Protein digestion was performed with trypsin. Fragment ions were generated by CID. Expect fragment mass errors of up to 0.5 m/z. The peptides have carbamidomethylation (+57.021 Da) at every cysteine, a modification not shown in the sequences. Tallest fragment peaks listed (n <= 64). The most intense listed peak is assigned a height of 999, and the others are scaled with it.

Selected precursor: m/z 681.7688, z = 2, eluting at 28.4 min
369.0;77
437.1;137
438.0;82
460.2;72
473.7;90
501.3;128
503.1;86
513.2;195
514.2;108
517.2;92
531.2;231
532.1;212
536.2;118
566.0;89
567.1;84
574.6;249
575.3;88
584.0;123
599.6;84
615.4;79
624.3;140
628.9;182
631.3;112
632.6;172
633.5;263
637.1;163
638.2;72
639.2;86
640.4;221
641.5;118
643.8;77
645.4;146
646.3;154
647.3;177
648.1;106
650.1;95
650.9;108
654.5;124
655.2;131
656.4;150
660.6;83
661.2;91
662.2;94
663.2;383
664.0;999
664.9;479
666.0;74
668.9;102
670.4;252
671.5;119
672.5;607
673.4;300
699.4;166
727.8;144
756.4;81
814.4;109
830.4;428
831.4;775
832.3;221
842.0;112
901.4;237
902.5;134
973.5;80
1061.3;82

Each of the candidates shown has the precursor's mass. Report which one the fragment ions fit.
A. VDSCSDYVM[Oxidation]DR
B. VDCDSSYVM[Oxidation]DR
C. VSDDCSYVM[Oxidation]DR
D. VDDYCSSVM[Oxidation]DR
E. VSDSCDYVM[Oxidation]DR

(A)
Matching b and y ions: 10 for A, 6 for B, 8 for C, 5 for D and 8 for E.

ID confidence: 0.99
Fragment assignments:
* 437.1 = y3
* 536.2 = y4
* 699.4 = y5
* 814.4 = y6
* 901.4 = y7
* 1061.3 = y8
* 664.0 = b6
* 646.3 = b6-18
* 531.2 = b5-18 or y8(2+)
* 672.5 = precursor-18(2+)
* 664.9 = b6 13C
* 902.5 = y7 13C